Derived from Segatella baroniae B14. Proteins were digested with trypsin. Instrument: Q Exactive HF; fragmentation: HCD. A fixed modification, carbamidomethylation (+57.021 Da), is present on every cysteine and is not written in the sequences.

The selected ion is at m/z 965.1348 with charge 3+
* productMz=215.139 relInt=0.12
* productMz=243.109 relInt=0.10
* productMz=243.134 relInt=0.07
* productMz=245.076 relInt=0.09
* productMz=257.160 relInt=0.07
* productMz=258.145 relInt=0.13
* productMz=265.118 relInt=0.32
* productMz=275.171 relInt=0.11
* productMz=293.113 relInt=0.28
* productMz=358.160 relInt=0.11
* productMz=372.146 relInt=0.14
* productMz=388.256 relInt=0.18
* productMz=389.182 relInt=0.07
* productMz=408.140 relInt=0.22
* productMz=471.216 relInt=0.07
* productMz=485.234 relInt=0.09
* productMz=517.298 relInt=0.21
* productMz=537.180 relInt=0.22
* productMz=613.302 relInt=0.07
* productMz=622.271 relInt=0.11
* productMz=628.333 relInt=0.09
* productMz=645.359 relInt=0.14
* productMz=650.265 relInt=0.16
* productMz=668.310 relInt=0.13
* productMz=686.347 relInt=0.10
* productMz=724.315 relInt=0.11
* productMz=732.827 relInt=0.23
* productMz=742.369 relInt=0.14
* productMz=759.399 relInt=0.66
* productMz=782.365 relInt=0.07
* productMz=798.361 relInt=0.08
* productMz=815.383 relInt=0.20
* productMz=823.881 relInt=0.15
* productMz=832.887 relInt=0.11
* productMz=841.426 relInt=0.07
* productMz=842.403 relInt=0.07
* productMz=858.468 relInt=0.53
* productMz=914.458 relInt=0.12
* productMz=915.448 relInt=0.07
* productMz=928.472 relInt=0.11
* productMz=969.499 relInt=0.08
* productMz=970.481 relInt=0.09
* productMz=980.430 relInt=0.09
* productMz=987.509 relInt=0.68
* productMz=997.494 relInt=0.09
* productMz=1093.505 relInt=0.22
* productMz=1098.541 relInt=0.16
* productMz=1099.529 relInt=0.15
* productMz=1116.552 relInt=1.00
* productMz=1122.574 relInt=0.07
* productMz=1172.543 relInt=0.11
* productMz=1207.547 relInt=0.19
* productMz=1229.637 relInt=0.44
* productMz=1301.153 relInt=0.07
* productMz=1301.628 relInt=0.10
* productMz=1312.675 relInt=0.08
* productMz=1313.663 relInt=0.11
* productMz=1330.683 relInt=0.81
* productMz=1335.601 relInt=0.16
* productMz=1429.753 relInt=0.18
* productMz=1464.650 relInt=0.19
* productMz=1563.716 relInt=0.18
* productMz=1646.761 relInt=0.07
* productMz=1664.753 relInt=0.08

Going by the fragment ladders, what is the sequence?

The uncharged mass of the precursor at m/z 965.1348 (3+) is 2892.383 Da.

With water plus a proton (19.018) as the starting point, the y ladder from the C-terminus reads:
y2 275.171: +256.153 = tentatively K + Q, order unknown
y3 388.256: +113.085 = L/I
y4 517.298: +129.042 = E
y5 645.359: +128.061 = Q
y6 759.399: +114.040 = N
y7 858.468: +99.069 = V
y8 987.509: +129.041 = E
y9 1116.552: +129.043 = E
y10 1229.637: +113.085 = L/I
y11 1330.683: +101.046 = T
y12 1429.753: +99.070 = V
Delta mass, final y ion to intact peptide (MH+): 1463.64 = residues not identified by this step

In the b series, reading runs from the N-terminus and begins at a proton (1.007):
b2 293.113: +292.106 = tentatively E + Y, order unknown
b3 408.140: +115.027 = D
b4 537.180: +129.040 = E
b5 650.265: +113.085 = L/I
b? 1093.505: +443.240 = residues not identified by this step
b? 1207.547: +114.042 = N
b? 1335.601: +128.054 = Q
b? 1464.650: +129.049 = E
b? 1563.716: +99.066 = V
b? 1664.753: +101.037 = T

Putting the steps together: [292.106]DEL[443.240]NQEVTLEEVNQEL[256.153]. This is not a full sequence. Mass does not tell L from I, so L stands for either.

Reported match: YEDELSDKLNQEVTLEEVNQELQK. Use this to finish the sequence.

The gap of 292.106 is YE, calculated 292.106.
The gap of 443.240 is SDKL, calculated 443.238.
The gap of 256.153 is QK, calculated 256.154.
Peptide mass: 2892.388 Da (calculated).

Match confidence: confident
Ions assigned: y2 at 275.171 | y3 at 388.256 | y4 at 517.298 | y5 at 645.359 | y6 at 759.399 | y7 at 858.468 | y8 at 987.509 | y9 at 1116.552 | y10 at 1229.637 | y11 at 1330.683 | y12 at 1429.753 | y19^2 at 1122.574 | y22^2 at 1301.153 | b2 at 293.113 | b3 at 408.140 | b4 at 537.180 | b5 at 650.265 | b9 at 1093.505 | b10 at 1207.547 | b11 at 1335.601 | b11^2 at 668.310 | b12 at 1464.650 | b12^2 at 732.827 | b13 at 1563.716 | b13^2 at 782.365 | b14 at 1664.753 | b14^2 at 832.887 | y2-H2O at 257.160 | y2-NH3 at 258.145 | y5-NH3 at 628.333 | y6-NH3 at 742.369 | y8-H2O at 969.499 | y8-NH3 at 970.481 | y9-H2O at 1098.541 | y9-NH3 at 1099.529 | y11-H2O at 1312.675 | y11-NH3 at 1313.663 | b12-NH3^2 at 724.315 | b14-H2O at 1646.761 | b14-H2O^2 at 823.881 | a2 at 265.118 | a5 at 622.271 | internal TL at 215.139 | internal NQ at 243.109 | internal EL at 243.134 | internal ED at 245.076 | internal DEL at 358.160 | internal NQEV at 471.216 | internal LNQE at 485.234